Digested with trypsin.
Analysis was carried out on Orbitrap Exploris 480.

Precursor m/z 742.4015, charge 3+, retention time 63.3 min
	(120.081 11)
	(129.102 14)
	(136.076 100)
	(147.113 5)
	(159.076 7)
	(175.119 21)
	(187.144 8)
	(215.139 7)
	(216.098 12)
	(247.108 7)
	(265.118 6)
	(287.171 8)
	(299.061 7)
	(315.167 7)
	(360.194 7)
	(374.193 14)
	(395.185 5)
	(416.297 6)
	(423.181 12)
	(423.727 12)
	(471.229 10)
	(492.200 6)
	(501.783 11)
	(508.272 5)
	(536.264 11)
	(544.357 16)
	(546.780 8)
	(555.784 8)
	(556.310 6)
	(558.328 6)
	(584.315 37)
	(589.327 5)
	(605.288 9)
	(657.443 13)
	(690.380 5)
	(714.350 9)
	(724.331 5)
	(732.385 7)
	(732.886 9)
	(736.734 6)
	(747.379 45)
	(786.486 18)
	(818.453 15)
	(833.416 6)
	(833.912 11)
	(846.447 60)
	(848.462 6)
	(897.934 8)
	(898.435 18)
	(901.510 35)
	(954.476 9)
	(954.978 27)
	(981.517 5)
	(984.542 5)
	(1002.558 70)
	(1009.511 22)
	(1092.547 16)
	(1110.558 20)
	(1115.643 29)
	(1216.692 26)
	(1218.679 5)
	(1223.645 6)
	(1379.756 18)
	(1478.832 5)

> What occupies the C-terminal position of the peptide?
R, arginine.

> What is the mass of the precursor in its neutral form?
The value is 2224.183 Da, the product of (m/z − 1.00728) and 3.

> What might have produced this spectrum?
REGQIYVYTLTDEIQLKR
Confidence in the match: high, 99%
Could also be: none in contention

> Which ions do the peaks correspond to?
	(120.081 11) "?"
	(129.102 14) "?"
	(136.076 100) "immonium Y"
	(147.113 5) "?"
	(159.076 7) "?"
	(175.119 21) "y1+"
	(187.144 8) "int(TL-CO)"
	(215.139 7) "int(TL)"
	(216.098 12) "?"
	(247.108 7) "int(YT-H2O)"
	(265.118 6) "int(YT)"
	(287.171 8) "?"
	(299.061 7) "?"
	(315.167 7) "?"
	(360.194 7) "?"
	(374.193 14) "b6++"
	(395.185 5) "?"
	(416.297 6) "y3+"
	(423.181 12) "?"
	(423.727 12) "b7++"
	(471.229 10) "b4+"
	(492.200 6) "?"
	(501.783 11) "y8++"
	(508.272 5) "?"
	(536.264 11) "?"
	(544.357 16) "y4+"
	(546.780 8) "b9-H2O++"
	(555.784 8) "b9++"
	(556.310 6) "?"
	(558.328 6) "y9++"
	(584.315 37) "b5+"
	(589.327 5) "?"
	(605.288 9) "?"
	(657.443 13) "y5+"
	(690.380 5) "y11++"
	(714.350 9) "?"
	(724.331 5) "?"
	(732.385 7) "?"
	(732.886 9) "?"
	(736.734 6) "prec-NH3+++"
	(747.379 45) "b6+"
	(786.486 18) "y6+"
	(818.453 15) "a7+"
	(833.416 6) "?"
	(833.912 11) "?"
	(846.447 60) "b7+"
	(848.462 6) "?"
	(897.934 8) "?"
	(898.435 18) "?"
	(901.510 35) "y7+"
	(954.476 9) "?"
	(954.978 27) "?"
	(981.517 5) "a8+"
	(984.542 5) "y8-H2O+"
	(1002.558 70) "y8+"
	(1009.511 22) "b8+"
	(1092.547 16) "b9-H2O+"
	(1110.558 20) "b9+"
	(1115.643 29) "y9+"
	(1216.692 26) "y10+"
	(1218.679 5) "?"
	(1223.645 6) "b10+"
	(1379.756 18) "y11+"
	(1478.832 5) "y12+"

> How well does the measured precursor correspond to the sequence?
Taking 742.4023 as the calculated m/z, the error equals -1.1 ppm.

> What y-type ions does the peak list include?
y1, y3, y4, y5, y6, y7, y8, y9, y10, y11 and y12.

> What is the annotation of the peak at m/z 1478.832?
That's y12+ at m/z 1478.832, in other words the last 12 residues (VYTLTDEIQLKR), charge 1+.